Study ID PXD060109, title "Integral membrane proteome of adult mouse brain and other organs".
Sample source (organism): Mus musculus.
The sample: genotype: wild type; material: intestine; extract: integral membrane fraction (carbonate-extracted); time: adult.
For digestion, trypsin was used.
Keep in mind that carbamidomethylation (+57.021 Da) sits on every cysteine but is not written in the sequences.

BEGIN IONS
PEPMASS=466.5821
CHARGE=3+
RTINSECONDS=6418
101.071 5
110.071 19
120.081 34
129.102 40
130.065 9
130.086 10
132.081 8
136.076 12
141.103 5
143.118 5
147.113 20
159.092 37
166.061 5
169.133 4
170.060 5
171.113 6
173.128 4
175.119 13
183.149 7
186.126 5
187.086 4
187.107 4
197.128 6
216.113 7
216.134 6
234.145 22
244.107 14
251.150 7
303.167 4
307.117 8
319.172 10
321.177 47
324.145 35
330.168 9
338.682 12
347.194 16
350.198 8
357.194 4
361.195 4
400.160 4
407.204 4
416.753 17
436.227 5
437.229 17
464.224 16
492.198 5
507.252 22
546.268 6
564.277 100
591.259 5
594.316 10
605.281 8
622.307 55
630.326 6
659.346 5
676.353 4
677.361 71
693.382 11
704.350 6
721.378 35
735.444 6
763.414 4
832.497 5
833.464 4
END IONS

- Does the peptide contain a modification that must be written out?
  None.

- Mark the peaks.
  147.11 y1 +K; 234.15 y2 +S; 321.18 y3 +S; 507.25 y4 +W; 564.28 y5 +G; 677.36 y6 +L; 324.15 b2 +WH; 437.23 b3 +L; 622.31 b5 +QG; 721.38 b6 +V; 361.20 b6++; 129.10 y1-H2O; 130.09 y1-NH3; 216.13 y2-H2O; 303.17 y3-H2O; 546.27 y5-H2O; 659.35 y6-H2O; 605.28 b5-NH3; 704.35 b6-NH3; 594.32 a5; 693.38 a6; 143.12 int(LG-CO); 171.11 int(LG); 216.11 int(GW-CO); 244.11 int(GW); 251.15 int(HL); 357.19 int(LGW); 436.23 int(HLQG); 101.07 immonium Q; 110.07 immonium H; 159.09 immonium W

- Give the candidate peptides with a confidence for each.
  WHLQGVLGWSSK
Posterior probability: 99%

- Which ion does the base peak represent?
  The m/z 564.277 peak is y5, meaning the last 5 residues (GWSSK), charge 1+.

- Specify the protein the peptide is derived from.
  Vasoactive intestinal polypeptide receptor 1 (Vipr1, P97751), residues 408 to 419.

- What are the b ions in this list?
  b2, b3, b5 and b6.

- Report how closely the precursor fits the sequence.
  A theoretical m/z of 466.5823 puts the error at -0.5 ppm.